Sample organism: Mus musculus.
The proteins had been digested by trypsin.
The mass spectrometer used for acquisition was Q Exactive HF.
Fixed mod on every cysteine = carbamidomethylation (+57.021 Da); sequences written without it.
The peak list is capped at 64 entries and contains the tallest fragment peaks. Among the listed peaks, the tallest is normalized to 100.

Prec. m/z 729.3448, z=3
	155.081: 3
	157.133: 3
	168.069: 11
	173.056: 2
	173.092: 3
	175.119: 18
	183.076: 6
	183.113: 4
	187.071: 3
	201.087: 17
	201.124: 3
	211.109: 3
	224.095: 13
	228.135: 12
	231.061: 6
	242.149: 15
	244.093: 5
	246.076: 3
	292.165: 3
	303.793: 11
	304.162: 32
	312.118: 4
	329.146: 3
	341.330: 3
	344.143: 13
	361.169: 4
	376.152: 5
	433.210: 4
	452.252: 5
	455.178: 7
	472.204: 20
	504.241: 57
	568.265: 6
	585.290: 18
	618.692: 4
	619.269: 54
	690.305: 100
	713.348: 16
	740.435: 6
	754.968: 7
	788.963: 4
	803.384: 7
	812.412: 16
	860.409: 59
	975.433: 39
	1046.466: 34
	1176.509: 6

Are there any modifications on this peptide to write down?
Yes, it is modified: deamidation on N1.

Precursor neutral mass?
M = (m/z − 1.00728) × 3 = 2185.013 Da.

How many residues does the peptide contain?
The peptide has 20 residues.

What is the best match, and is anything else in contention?
N[Deamidated]DLQLQVQAEADGLADAEER
Confidence: 0.95

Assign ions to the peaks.
173.056 DG internal | 173.092 AE-CO internal | 175.119 y1 | 183.076 AE-H2O internal | 187.071 AD internal | 201.087 AE internal | 228.135 QV internal | 231.061 b2 | 242.149 LQ internal | 244.093 ADG internal | 304.162 y2 | 329.146 QAE internal | 344.143 b3 | 433.210 y3 | 455.178 b4-NH3 | 472.204 b4 | 504.241 y4 | 568.265 b5-NH3 | 585.290 b5 | 619.269 y5 | 690.305 y6 | 713.348 b6 | 803.384 y7 | 812.412 b7 | 860.409 y8 | 975.433 y9 | 1046.466 y10

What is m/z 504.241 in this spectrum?
m/z 504.241 is due to y4, that is, the last 4 residues (AEER), charge 1+.

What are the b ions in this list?
b2, b3, b4, b5, b6 and b7.

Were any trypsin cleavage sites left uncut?
No site was missed.

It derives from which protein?
Myosin-4 (Myh4, Q5SX39), residues 889 to 908.